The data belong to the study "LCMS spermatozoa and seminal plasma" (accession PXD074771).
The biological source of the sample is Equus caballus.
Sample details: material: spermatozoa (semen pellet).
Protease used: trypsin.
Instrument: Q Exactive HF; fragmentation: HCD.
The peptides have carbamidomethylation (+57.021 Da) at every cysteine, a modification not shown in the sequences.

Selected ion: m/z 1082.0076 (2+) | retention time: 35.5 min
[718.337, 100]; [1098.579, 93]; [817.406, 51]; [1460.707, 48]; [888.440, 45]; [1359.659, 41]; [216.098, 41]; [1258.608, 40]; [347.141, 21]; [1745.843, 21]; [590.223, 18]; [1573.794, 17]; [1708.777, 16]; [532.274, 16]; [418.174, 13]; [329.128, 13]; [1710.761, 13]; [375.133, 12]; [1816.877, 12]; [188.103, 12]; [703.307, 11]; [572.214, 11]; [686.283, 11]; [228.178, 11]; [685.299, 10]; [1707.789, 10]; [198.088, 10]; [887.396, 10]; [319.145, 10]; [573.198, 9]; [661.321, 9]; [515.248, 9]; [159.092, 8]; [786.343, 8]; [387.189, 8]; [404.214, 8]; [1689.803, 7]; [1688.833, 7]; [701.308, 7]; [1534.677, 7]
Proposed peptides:
1. NTMAGDLTTCPLAVGEQQEK: confident
Chemical formula: C88H147N25O34S2
Precursor mass error: +1.1 ppm
Explained intensity: 91%
Bonds covered: 15 of 19
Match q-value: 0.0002
From protein: Cystatin E/M (CST6, A0A9L0R179)
Protein positions: 103-122
Taxon: Equus caballus
Measured neutral mass: 2162.001 Da
Peaks accounted for: 718.337 y6, 1098.579 y10, 817.406 y7, 1460.707 y13, 888.440 y8, 1359.659 y12, 216.098 b2, 1258.608 y11, 347.141 b3, 1745.843 y16, 590.223 b6, 1573.794 y14, 532.274 y4, 418.174 b4, 329.128 b3-H2O, 375.133 int. MAGD, 1816.877 y17, 188.103 a2, 703.307 b7, 572.214 b6-H2O, 686.283 b7-NH3, 685.299 b7-H2O, 198.088 b2-H2O, 887.396 b9-H2O, 319.145 a3, 573.198 b6-NH3, 661.321 y5, 515.248 y4-NH3, 786.343 b8-H2O, 387.189 y3-NH3, 404.214 y3, 1688.833 y15, 701.308 y6-NH3